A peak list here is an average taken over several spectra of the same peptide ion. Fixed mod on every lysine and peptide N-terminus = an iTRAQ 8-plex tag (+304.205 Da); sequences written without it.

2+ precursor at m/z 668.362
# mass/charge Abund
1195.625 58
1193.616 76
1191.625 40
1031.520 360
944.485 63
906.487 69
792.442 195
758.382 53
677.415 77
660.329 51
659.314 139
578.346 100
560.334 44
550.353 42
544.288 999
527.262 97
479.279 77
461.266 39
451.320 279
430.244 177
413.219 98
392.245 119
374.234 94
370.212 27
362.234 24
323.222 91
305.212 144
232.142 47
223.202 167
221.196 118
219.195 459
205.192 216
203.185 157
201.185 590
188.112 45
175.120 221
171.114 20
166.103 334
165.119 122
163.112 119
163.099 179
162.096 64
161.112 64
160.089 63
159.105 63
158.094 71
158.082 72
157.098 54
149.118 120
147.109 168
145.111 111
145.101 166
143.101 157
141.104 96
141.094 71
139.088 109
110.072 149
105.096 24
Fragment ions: 158.094: y(1)-NH3 | 175.120: y(1) | 232.142: y(2) | 305.212: whole tag | 392.245: b(1) | 413.219: y(4)-NH3 | 430.244: y(4) | 461.266: b(2)-H2O | 479.279: b(2) | 527.262: y(5)-NH3 | 544.288: y(5) | 550.353: a(3) | 560.334: b(3)-H2O | 578.346: b(3) | 659.314: y(6) | 677.415: b(4) | 758.382: y(7) | 792.442: b(5) | 906.487: b(6) | 944.485: y(9)
Peptide matches:
* SSVVN[+0.9840]NPTGR - near certain
PTMs: deamidation on N5; Chemical formula: C48[13C]7H94N17[15N]O20; Theoretical neutral mass: 1334.7097 Da; Share of listed intensity explained: 36%; Protein match: Stationary-phase-induced ribosome-associated protein (sra, P68191); Order not fixed by the main ion series: P7-T8

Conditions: The biological material was derived from Escherichia coli. Fragmentation mode: HCD.